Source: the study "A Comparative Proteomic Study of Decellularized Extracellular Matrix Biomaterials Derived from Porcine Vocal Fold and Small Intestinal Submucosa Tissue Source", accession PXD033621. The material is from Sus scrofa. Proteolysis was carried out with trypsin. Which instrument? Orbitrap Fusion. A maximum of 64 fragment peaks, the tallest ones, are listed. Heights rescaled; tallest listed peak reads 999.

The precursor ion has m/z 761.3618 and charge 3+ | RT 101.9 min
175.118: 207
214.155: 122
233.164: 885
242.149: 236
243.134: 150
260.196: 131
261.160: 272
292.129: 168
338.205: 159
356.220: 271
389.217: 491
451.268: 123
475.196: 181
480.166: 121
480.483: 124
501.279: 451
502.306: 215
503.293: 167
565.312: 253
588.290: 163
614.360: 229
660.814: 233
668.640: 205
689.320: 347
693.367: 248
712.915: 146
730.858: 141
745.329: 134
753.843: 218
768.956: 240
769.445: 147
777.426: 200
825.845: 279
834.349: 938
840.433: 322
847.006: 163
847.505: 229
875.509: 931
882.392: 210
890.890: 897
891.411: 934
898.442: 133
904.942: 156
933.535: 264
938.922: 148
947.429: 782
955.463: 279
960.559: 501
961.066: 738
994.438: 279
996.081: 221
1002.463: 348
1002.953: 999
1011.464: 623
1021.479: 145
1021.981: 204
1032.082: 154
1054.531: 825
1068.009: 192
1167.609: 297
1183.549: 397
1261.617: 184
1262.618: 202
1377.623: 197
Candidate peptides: {"FLQLLC(cm)EGHNNDFQNYLR": "99%"}
Calculated monoisotopic mass: 2281.0586 Da
Mass error: +2.2 ppm
Intensity explained: 52%
Cleavages seen: 15 of 17
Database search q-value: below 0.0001
What each peak is: 1002.953 is y16-NH3++, 834.349 is y13++, 890.890 is y14++, 233.164 is a2, 947.429 is y15++, 1011.464 is y16++, 389.217 is b3, 1183.549 is y9, 1002.463 is y16-H2O++, 689.320 is y11++, 840.433 is y6, 825.845 is y13-NH3++, 955.463 is y7, 261.160 is b2, 565.312 is y4, 693.367 is y5, 242.149 is int(LQ), 660.814 is y10++, 753.843 is y12++, 502.306 is b4, 882.392 is y14-NH3++, 175.118 is y1, 1377.623 is y11, 1068.009 is y17++, 938.922 is y15-NH3++, 745.329 is y12-NH3++, 451.268 is y3, 214.155 is int(LQ-CO)